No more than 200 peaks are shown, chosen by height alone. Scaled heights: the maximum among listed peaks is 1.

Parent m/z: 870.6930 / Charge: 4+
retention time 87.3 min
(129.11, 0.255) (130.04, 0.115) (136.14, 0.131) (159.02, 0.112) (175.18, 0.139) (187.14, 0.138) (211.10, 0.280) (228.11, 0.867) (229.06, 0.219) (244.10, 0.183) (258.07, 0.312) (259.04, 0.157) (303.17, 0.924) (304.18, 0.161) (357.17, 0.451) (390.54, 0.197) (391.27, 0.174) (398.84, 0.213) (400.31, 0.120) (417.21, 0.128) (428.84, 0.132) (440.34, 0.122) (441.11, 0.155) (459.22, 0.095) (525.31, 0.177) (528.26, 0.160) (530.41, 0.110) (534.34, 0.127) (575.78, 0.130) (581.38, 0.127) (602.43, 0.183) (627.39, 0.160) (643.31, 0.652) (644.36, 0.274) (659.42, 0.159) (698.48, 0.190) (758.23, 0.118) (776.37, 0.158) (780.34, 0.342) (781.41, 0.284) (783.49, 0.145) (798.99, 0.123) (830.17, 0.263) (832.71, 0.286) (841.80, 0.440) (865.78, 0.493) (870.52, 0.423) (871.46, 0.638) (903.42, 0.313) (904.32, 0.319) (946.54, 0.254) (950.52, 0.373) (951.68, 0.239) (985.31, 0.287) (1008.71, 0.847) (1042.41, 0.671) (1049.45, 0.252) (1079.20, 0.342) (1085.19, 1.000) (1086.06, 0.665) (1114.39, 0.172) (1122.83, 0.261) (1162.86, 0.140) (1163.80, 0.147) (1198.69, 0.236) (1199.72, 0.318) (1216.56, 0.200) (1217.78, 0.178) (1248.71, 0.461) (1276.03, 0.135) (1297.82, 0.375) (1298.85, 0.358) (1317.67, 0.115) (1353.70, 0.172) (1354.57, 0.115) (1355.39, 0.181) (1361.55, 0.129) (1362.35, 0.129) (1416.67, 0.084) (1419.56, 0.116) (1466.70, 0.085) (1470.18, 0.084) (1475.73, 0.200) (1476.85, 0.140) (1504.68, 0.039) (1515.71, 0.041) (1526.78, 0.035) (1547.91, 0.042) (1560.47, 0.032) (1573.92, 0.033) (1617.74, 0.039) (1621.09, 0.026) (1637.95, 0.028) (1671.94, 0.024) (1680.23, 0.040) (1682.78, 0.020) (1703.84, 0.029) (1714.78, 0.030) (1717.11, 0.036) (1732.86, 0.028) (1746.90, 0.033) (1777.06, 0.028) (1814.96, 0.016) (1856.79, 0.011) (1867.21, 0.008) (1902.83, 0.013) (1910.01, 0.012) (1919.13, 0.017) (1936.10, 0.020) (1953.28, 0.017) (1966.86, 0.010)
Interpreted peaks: 175.18 is y1, 211.10 is b2-NH3, 228.11 is b2, 258.07 is b5++, 303.17 is y2, 357.17 is b3, 441.11 is b4-NH3, 525.31 is y9++, 528.26 is y4-H2O, 643.31 is y5, 780.34 is y6, 832.71 is y23+++, 865.78 is y24+++, 903.42 is y25+++, 946.54 is b27+++ or y26+++, 950.52 is y8, 951.68 is y8 isotope, 1049.45 is y9, 1085.19 is y30+++, 1198.69 is y22++, 1216.56 is b23++, 1297.82 is y24++, 1419.56 is b27++, 1617.74 is y30-H2O++, 1637.95 is y15, 1966.86 is y18
Suggested sequence: VQETGEEIVVATTRVETMLGDTAVAVHPQDQR, probability 99%
PTMs: none
Chemical formula: C146H243N43O53S
Matched intensity: 38%
Cleavages seen: 15 of 31
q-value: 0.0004
Precursor neutral mass: 3478.743 Da

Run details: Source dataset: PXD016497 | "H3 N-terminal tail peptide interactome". The sample originates from Xenopus laevis. Sample conditions: material: egg extract; extract: biotinylated H3.3 N-terminal tail peptide pull-down, streptavidin beads. The protein sample was treated with trypsin for digestion. The instrument was Orbitrap Fusion, and the fragmentation method was HCD. Fragments were measured at unit resolution, so match them within 0.5 m/z.